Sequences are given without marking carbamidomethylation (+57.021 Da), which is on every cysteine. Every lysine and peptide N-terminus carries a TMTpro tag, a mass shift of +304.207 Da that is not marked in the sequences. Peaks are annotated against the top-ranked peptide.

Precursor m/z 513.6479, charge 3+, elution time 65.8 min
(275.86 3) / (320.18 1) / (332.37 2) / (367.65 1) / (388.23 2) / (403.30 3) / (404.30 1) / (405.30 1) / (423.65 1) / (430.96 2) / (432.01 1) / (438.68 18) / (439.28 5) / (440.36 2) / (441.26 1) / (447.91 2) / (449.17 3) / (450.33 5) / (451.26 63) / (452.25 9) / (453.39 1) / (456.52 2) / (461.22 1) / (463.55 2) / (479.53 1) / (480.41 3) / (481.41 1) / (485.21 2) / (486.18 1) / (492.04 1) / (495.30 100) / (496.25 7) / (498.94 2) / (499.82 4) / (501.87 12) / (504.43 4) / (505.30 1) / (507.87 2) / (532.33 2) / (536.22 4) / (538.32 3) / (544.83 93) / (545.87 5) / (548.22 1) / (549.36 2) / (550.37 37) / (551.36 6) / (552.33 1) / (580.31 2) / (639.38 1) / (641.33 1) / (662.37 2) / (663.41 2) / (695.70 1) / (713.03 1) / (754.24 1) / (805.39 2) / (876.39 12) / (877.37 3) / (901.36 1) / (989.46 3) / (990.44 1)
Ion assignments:
y1+ +K 451.26
y2+ +V 550.37
y2++ 275.86
y3++ +L 332.37
b4++ 403.30
b5+ +A 876.39
b5++ 438.68
b6+ +L 989.46
b6++ 495.30
b7++ +V 544.83
y1+ iso1 452.25
y2+ iso1 551.36
b5+ iso1 877.37
b6+ iso1 990.44
Candidate peptides:
- EELEALVK (confidence 99%)
Mods: only the fixed ones; Chemical formula: C57[13C]14H121N11[15N]4O21; Theoretical neutral mass: 1537.9213 Da; Error: +0.4 ppm; Intensity explained: 77%; Protein: Dihydropyrimidinase-related protein 4 (DPYSL4, O14531); Taxon: Homo sapiens

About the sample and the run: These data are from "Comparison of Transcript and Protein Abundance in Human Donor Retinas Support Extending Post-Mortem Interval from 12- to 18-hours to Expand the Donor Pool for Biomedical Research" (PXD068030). The sample analysed here came from Homo sapiens. Proteins were subjected to digestion with trypsin. Spectra from Orbitrap Eclipse, fragmentation method CID. MS2 resolution: low (0.5 m/z tolerance).